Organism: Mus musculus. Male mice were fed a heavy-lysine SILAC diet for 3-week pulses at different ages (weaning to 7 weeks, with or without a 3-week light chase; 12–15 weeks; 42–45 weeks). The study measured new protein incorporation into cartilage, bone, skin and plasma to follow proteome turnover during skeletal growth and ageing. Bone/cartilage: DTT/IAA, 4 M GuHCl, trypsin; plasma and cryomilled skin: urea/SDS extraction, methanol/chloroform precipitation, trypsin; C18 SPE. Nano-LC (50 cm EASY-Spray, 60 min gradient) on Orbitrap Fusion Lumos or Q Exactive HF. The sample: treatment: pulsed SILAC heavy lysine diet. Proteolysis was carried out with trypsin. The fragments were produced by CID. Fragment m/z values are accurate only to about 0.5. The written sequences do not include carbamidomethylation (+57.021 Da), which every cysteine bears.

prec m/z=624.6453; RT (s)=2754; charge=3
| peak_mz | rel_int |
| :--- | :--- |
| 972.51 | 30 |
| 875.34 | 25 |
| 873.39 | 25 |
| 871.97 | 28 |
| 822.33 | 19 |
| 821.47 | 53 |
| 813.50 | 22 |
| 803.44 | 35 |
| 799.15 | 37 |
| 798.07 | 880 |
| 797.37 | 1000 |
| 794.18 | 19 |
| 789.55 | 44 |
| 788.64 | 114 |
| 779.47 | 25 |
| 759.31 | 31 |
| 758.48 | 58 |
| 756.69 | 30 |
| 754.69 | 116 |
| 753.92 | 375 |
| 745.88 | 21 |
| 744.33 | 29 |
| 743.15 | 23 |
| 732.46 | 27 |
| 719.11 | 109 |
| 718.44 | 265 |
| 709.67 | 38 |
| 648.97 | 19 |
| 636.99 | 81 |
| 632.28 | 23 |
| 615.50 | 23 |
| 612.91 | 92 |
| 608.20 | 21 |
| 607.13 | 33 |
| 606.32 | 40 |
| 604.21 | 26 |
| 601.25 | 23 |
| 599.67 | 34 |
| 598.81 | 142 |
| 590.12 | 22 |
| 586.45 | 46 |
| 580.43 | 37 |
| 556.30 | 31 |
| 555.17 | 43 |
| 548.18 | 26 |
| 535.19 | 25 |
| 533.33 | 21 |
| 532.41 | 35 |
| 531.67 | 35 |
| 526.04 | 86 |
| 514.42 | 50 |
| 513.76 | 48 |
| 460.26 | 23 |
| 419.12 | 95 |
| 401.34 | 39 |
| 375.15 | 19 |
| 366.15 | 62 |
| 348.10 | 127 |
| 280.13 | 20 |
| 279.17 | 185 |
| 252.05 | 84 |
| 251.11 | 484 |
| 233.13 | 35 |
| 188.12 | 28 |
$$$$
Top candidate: DYSAYYHTIEDLK[Label:13C(6)]NK[Label:13C(6)], very strong, 99%
Modifications: a heavy SILAC label on K13 and a heavy SILAC label on K15
Molecular formula: C72[13C]12H122N20O28
Precursor error: +0.0 ppm
Bond coverage: 9 of 14
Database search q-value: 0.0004
Observed mass: 1870.914 Da
Order not shown by the fragments: D1-Y2, Y6-H7, T8-I9, E10-D11, N14-K15
Peak labels:
a2: 251.11
b2: 279.17
b3-H2O: 348.10
b3: 366.15
y3: 401.34
b4-H2O or y10-H2O 3+: 419.12
y4: 514.42
y10 2+: 636.99
y11 2+: 718.44
y12 2+: 753.92
y6: 758.48
y6 isotope: 759.31
y13-H2O 2+: 788.64
y13 2+: 797.37
b13 2+: 803.44
y8: 972.51